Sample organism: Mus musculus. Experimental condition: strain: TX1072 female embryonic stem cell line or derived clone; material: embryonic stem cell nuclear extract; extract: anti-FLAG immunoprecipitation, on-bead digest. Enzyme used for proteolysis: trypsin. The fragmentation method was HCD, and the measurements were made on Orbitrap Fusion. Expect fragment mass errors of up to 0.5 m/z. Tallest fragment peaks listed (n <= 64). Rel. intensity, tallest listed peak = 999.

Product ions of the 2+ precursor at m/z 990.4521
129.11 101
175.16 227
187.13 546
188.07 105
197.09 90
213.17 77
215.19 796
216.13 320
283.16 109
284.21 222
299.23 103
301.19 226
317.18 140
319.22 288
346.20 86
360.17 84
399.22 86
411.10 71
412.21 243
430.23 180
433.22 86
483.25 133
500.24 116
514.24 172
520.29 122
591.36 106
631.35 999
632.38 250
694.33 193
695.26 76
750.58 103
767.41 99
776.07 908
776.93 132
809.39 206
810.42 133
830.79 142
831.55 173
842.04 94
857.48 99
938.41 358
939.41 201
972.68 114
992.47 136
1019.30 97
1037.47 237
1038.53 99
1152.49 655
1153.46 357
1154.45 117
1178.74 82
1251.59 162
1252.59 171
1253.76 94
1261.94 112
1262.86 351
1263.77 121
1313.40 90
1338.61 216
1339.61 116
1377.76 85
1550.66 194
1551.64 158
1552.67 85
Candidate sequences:
1. ITSQPDSVDVEDCASSAQK (prob. 99%)
PTMs: none
Molecular formula: C79H130N22O35S
Theoretical neutral mass: 1978.8790 Da
Precursor mass error: +5.4 ppm
Intensity explained: 52%
Bond coverage: 13 of 18
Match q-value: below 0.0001
From protein: Centrosomal protein of 72 kDa (Cep72, Q9D3R3)
Protein positions: 294-312
Organism: Mus musculus
Precursor neutral mass: 1978.890 Da
Order taken from the database: I1-T2, S3-Q4, P5-D6, A17-K19
Fragment annotation: 346.20 y3; 433.22 y4; 520.29 y5; 591.36 y6; 694.33 y7; 809.39 y8; 938.41 y9; 1037.47 y10; 1152.49 y11; 1251.59 y12; 1338.61 y13; 1550.66 y15; 776.07 y15^2+; 215.19 b2; 430.23 b4; 129.11 y1-H2O; 197.09 b2-H2O; 284.21 b3-H2O; 412.21 b4-H2O; 187.13 a2; 695.26 y7 isotope; 939.41 y9 isotope; 1038.53 y10 isotope; 1153.46 y11 isotope; 1339.61 y13 isotope; 1551.64 y15 isotope